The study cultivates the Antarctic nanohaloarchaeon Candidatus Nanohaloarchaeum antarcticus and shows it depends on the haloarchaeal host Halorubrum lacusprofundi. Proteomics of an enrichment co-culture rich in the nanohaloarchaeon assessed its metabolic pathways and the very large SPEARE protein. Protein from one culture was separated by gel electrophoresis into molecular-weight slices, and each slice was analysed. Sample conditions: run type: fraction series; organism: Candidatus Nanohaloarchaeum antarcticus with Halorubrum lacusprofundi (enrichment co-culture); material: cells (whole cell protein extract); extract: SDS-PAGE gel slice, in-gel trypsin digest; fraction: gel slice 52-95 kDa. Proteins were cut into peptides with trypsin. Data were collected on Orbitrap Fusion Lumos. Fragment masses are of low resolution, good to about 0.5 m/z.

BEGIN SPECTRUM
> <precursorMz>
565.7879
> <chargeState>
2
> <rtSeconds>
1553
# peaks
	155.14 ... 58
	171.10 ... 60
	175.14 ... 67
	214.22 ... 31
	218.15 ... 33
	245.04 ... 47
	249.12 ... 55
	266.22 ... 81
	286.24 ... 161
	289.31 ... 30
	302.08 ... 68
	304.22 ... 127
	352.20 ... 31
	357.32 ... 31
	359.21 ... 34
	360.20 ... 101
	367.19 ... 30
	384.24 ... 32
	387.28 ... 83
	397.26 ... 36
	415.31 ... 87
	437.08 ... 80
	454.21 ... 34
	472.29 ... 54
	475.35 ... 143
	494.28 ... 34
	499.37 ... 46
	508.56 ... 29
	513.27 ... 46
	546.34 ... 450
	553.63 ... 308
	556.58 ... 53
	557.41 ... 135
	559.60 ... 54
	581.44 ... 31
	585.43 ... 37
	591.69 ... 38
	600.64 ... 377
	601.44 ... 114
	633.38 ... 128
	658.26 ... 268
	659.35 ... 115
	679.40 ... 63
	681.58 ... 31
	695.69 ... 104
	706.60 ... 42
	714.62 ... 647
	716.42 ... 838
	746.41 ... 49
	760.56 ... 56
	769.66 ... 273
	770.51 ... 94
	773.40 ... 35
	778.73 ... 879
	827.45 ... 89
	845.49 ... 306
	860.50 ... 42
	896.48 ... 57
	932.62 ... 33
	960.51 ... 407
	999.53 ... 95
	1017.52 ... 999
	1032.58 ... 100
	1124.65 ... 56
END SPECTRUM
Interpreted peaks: b2 171.10, y2 218.15, b3 286.24, y3 289.31, y4 360.20, a4 387.28, b4-H2O 397.26, b4 415.31, b5-H2O 454.21, b5 472.29, y5 475.35, y6 546.34, b6 585.43, y8 716.42, y9-H2O 827.45, y9 845.49, y10 960.51, y11-H2O 999.53, y11 1017.52
Top hit: LGDEGLADAAAK
Reliability: confident, 99%
Error: -0.2 ppm; Backbone bonds with an ion: 10 of 11